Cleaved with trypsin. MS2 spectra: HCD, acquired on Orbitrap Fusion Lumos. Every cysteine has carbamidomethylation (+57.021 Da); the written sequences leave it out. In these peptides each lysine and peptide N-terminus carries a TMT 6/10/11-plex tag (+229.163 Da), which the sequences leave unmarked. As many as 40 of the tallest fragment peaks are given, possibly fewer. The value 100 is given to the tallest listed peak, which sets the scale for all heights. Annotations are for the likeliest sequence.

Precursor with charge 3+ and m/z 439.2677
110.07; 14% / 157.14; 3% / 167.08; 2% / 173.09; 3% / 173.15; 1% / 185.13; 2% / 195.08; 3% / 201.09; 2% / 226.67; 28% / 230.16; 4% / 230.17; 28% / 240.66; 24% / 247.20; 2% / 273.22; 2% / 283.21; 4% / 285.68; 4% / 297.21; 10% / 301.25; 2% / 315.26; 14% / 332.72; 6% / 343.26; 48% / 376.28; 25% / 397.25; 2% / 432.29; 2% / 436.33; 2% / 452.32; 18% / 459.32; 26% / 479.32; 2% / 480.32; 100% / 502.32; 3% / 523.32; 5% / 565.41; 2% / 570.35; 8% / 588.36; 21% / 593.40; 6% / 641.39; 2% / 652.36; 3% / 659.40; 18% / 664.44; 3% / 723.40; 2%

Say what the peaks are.
y1 = 376.28, y2 = 523.32, y3 = 652.36, y4 = 723.40, b1 = 343.26, b2 = 480.32, b2²⁺ = 240.66, b3 = 593.40, b3²⁺ = 297.21, b4 = 664.44, b4²⁺ = 332.72, b5²⁺ = 397.25, y2-CH4SO = 459.32, y3-CH4SO = 588.36, y4-CH4SO = 659.40, a1 = 315.26, a2 = 452.32, a3 = 565.41, int(LA-CO) = 157.14, int(AE-CO) = 173.09, int(LA) = 185.13, int(AE) = 201.09, Imm-H = 110.07, intact tag = 230.17

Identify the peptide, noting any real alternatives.
LHLAEM(+15.99)K
Conf.: 0.99
Not ruled out: none in contention